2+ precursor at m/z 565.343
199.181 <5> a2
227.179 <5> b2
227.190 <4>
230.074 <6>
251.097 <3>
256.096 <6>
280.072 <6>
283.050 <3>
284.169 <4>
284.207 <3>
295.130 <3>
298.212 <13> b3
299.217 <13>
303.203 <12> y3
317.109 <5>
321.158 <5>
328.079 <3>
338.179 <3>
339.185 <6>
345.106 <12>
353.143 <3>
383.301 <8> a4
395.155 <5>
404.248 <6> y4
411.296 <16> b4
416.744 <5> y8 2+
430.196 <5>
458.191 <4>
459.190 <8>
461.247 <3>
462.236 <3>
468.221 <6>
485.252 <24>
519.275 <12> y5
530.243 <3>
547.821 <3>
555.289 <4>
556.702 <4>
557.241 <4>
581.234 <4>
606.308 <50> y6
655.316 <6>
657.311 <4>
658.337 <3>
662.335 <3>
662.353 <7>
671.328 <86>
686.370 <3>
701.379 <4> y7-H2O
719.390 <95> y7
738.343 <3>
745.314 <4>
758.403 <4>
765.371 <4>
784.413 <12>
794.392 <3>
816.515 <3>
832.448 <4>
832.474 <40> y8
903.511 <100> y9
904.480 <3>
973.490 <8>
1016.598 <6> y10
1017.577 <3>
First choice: ILAILSDTGVK
Confidence: firm, 99%
Calculated mass: 1128.6754 Da | Explained intensity: 53% | Bonds covered: 8 of 10 | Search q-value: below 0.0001 | Protein: Uncharacterized protein TRE1 (TRE1, Q08919) | Protein positions: 365-375 | Residues the ladder does not order: G9-K11

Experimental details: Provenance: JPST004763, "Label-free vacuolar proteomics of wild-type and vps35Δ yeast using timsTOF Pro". Sampled organism(s): Saccharomyces cerevisiae. Conditions of this sample: strain: BY4741; material: isolated vacuoles; genotype: vps35 deletion; time: stationary phase. The digesting enzyme was trypsin. MS/MS acquired on timsTOF Pro.